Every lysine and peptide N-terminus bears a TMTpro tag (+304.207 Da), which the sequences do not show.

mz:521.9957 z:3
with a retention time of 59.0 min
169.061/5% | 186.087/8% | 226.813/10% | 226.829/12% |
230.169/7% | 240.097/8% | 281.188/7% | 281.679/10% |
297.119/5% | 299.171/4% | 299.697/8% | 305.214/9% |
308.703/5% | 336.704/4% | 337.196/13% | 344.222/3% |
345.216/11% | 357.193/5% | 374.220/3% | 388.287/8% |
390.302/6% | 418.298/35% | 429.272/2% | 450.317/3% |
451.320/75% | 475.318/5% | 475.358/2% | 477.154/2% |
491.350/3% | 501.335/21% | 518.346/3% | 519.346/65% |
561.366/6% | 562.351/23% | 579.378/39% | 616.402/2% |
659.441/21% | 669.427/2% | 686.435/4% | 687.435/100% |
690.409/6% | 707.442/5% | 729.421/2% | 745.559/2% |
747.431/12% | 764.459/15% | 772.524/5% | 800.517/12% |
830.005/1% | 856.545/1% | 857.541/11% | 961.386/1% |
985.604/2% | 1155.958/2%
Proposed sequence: LTPALGQQK 99%
Mods: only the fixed ones
Elemental formula: C58[13C]14H124N14[15N]4O19
Error: +0.7 ppm
Bonds covered: 8 of 8
Precursor neutral mass: 1562.965 Da
Stretches of unproven order: none
Peak assignments: 451.320 = y1 +K | 579.378 = y2 +Q | 707.442 = y3 +Q | 764.459 = y4 +G | 418.298 = b1 +L | 519.346 = b2 +T | 616.402 = b3 +P | 687.435 = b4 +A | 800.517 = b5 +L | 857.541 = b6 +G | 985.604 = b7 +Q | 561.366 = y2-H2O | 562.351 = y2-NH3 | 281.679 = y2-NH3(2+) | 690.409 = y3-NH3 | 747.431 = y4-NH3 | 374.220 = y4-NH3(2+) | 501.335 = b2-H2O | 669.427 = b4-H2O | 390.302 = a1 | 491.350 = a2 | 659.441 = a4 | 772.524 = a5 | 186.087 = internal-GQ | 299.171 = internal-LGQ | 305.214 = cleaved tag

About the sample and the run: Proteins were cut into peptides with trypsin. Note that the instrument was Orbitrap Fusion Lumos.